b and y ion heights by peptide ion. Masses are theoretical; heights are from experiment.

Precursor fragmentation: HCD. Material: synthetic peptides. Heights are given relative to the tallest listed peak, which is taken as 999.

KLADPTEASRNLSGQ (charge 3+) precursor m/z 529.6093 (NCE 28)
147.076 509 y1
204.098 460 y2
242.186 20 b2
291.130 190 y3
313.223 30 b3
313.679 50 b6^2
378.200 30 b7^2
404.214 10 y4
413.719 40 b8^2
416.717 50 y8^2
428.250 330 b4
481.239 20 y9^2
518.257 70 y5
525.303 40 b5
535.285 80 b10^2
580.289 20 y11^2
592.307 160 b11^2
626.351 140 b6
648.849 659 b12^2
674.358 70 y6
692.365 999 b13^2
720.876 759 b14^2
755.393 180 b7
761.390 190 y7
826.430 30 b8
832.427 180 y8
961.470 70 y9

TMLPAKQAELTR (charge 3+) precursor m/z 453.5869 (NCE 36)
175.119 302 y1
233.095 539 b2
276.167 92 y2
389.251 250 y3
423.246 250 y7^2
458.764 131 y8^2
507.291 513 y9^2
518.293 210 y4
563.833 39 y10^2
589.330 749 y5
717.389 999 y6
845.484 473 y7
916.521 513 y8
1013.574 131 y9

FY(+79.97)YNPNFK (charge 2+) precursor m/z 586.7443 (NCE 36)
147.113 190 y1
294.181 340 y2
391.105 929 b2
408.224 130 y3
505.277 999 y4
554.169 190 b3
619.320 130 y5
668.212 180 b4
765.264 20 b5
782.383 190 y6
879.307 20 b6
1025.413 100 y7

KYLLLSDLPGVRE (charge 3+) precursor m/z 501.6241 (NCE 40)
148.060 30 y1
279.156 420 y5^2
292.166 30 b2
304.162 20 y2
403.230 30 y3
405.250 80 b3
460.251 400 y4
518.334 210 b4
557.304 999 y5
631.418 90 b5
670.388 40 y6
718.450 10 b6
785.415 20 y7
833.477 210 b7
872.447 20 y8

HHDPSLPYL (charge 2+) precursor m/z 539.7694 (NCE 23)
132.102 140 y1
275.125 50 b2
295.165 50 y2
344.164 50 b6^2
390.152 70 b3
392.218 749 y3
392.690 500 b7^2
474.222 190 b8^2
487.205 20 b4
505.302 20 y4
574.237 40 b5
687.321 999 b6
689.387 10 y6
784.374 20 b7

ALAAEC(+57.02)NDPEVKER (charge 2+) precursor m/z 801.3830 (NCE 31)
175.119 143 y1
185.128 297 b2
256.166 345 b3
304.162 131 y2
327.203 95 b4
432.257 202 y3
456.245 59 b5
531.325 107 y4
573.764 131 y9^2
638.285 119 y10^2
660.367 24 y5
673.804 238 y11^2
709.322 309 y12^2
730.319 12 b7
757.420 999 y6
765.865 59 y13^2
845.346 119 b8
872.447 131 y7
986.490 178 y8
1071.441 24 b10
1146.521 333 y9
1170.510 24 b11
1275.563 226 y10
1346.600 143 y11
1417.638 95 y12
1427.647 24 b13

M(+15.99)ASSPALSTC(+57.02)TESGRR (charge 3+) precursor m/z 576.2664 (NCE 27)
175.119 20 y1
219.080 260 b2
306.112 40 b3
393.144 20 b4
527.241 90 y9^2
583.783 50 y10^2
619.301 60 y11^2
667.828 599 y12^2
711.344 350 y13^2
754.860 999 y14^2
790.378 250 y15^2

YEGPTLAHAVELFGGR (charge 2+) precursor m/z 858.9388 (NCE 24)
289.162 50 y3
293.113 20 b2
350.135 10 b3
436.230 50 y4
493.264 10 y9^2
548.235 20 b5
549.314 70 y5
585.325 10 y11^2
661.319 80 b6
678.357 90 y6
684.375 170 y13^2
712.886 999 y14^2
732.356 70 b7
777.425 170 y7
848.462 190 y8
869.415 100 b8
940.452 70 b9
985.521 300 y9
1039.521 50 b10
1056.558 290 y10
1168.563 40 b11
1169.643 50 y11
1270.690 20 y12
1281.647 30 b12
1367.743 10 y13
1424.765 40 y14
1428.716 30 b13

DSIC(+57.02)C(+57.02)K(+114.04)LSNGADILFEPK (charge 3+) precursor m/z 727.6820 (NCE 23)
147.113 70 y1
203.066 150 b2
244.166 290 y2
316.150 140 b3
373.208 160 y3
439.678 20 b6^2
476.181 140 b4
495.269 30 y9^2
496.220 120 b7^2
520.277 350 y4
539.736 90 b8^2
552.290 100 y10^2
595.806 130 y11^2
596.758 90 b9^2
625.269 130 b10^2
633.361 539 y5
636.212 50 b5
660.787 80 b11^2
746.445 240 y6
773.417 150 y13^2
774.843 140 b13^2
831.385 80 b14^2
853.433 450 y14^2
861.472 629 y7
878.349 140 b6
932.509 190 y8
933.448 999 y15^2
969.440 50 b16^2
989.530 380 y9
989.990 190 y16^2
991.434 200 b7
1078.466 130 b8
1103.573 240 y10
1190.605 240 y11
1303.689 40 y12

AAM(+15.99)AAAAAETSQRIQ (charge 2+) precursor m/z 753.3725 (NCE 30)
143.081 70 b2
147.076 390 y1
260.160 60 y2
290.117 320 b3
361.154 519 b4
416.262 140 y3
432.191 500 b5
466.743 20 y8^2
503.228 390 b6
544.320 80 y4
574.265 270 b7
623.796 50 b13^2
631.352 220 y5
645.302 140 b8
680.338 50 b14^2
682.335 30 y13^2
732.400 380 y6
774.345 50 b9
861.442 539 y7
932.480 909 y8
1003.517 999 y9
1074.554 769 y10
1145.591 480 y11
1216.628 70 y12
1246.584 40 b13
1359.669 60 b14